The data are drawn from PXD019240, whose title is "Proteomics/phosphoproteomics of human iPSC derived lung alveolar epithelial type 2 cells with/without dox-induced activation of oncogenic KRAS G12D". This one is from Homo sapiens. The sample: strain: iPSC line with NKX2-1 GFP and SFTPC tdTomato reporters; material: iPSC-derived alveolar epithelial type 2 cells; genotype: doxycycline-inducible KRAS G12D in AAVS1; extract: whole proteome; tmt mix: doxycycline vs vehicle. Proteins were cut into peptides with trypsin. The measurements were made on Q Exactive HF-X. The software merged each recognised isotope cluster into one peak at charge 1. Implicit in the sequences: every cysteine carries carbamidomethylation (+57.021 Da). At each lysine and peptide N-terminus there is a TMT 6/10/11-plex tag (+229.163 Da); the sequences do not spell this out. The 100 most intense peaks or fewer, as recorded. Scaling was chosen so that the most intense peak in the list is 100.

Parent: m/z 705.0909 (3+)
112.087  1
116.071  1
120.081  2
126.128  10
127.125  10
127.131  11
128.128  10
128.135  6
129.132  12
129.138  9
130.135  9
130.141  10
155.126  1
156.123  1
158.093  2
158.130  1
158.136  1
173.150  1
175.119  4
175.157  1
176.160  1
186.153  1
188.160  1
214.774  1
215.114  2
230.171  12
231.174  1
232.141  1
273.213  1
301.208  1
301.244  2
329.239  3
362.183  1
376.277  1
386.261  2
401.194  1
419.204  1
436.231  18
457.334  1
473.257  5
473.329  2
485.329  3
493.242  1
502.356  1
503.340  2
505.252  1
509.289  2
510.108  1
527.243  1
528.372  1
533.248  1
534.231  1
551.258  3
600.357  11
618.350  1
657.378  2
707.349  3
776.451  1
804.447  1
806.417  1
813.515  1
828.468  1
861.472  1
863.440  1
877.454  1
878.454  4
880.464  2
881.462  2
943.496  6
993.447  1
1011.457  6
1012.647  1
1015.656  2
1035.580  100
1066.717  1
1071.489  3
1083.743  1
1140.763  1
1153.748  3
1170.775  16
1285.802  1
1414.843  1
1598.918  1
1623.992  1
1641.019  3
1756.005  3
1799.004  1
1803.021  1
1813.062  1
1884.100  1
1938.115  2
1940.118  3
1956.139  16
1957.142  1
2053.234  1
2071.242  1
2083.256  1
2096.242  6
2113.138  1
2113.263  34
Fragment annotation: y1 +K = 376.277; y2 +P = 473.329; y5 +PKR = 1083.743; y6 +S = 1170.775; y7 +D = 1285.802; y8 +E = 1414.843; y10 +LL = 1641.019; y12 +GD = 1813.062; b1 +A = 301.208; b3 +GD = 473.257; b6 +LLE = 828.468; b7 +D = 943.496; y5-NH3 = 1066.717; y6-NH3 = 1153.748; y10-NH3 = 1623.992; a1 = 273.213; p = 2113.263; imm. R-NH3 = 112.087; whole tag = 230.171; tag reporter = 126.128; tag reporter = 127.125; tag reporter = 127.131; tag reporter = 128.128; tag reporter = 128.135; tag reporter = 129.132; tag reporter = 129.138; tag reporter = 130.135; tag reporter = 130.141; whole tag isotope = 231.174
What it could be:
1) AGDLLEDSPKRPK (90%)
Molecular formula: C85[13C]12H164N21[15N]3O27
Share of listed intensity explained: 42%
Bond coverage: 8 of 12
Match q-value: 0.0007
From protein: Hepatoma-derived growth factor (HDGF, P51858)
Location: 158-170
Protein's organism: Homo sapiens
Precursor neutral mass: 2112.251 Da